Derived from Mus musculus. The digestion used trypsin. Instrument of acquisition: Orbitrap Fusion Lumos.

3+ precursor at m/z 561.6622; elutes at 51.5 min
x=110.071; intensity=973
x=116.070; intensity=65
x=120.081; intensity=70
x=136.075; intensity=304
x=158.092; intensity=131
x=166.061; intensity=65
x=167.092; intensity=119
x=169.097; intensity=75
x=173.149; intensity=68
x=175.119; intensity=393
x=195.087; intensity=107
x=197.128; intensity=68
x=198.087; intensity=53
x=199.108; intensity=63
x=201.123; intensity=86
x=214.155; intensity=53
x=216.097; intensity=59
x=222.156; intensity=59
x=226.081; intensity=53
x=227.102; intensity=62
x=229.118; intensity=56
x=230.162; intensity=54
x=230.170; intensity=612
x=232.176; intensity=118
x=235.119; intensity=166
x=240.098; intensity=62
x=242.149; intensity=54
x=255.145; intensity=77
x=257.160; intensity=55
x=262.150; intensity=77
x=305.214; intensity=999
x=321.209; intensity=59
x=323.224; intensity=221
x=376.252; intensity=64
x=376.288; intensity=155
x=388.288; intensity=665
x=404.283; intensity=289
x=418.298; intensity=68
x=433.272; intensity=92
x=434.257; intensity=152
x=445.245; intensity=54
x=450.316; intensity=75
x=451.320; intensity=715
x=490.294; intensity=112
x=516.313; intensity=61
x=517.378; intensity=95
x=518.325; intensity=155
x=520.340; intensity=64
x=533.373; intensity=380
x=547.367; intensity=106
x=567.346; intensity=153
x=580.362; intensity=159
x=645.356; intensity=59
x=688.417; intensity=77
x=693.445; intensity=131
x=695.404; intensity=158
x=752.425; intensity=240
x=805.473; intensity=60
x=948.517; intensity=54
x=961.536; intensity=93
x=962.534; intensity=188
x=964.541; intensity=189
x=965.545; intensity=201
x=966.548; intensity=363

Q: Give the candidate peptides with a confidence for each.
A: [+304.2071]-VYQGHTLEK[+304.2071]
P(correct): 99%

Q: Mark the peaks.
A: {"451.320": "y1", "580.362": "y2", "693.445": "y3", "404.283": "b1", "567.346": "b2", "695.404": "b3", "752.425": "b4", "445.245": "b5^2", "376.288": "a1", "110.071": "H immonium", "136.075": "Y immonium", "305.214": "cleaved tag"}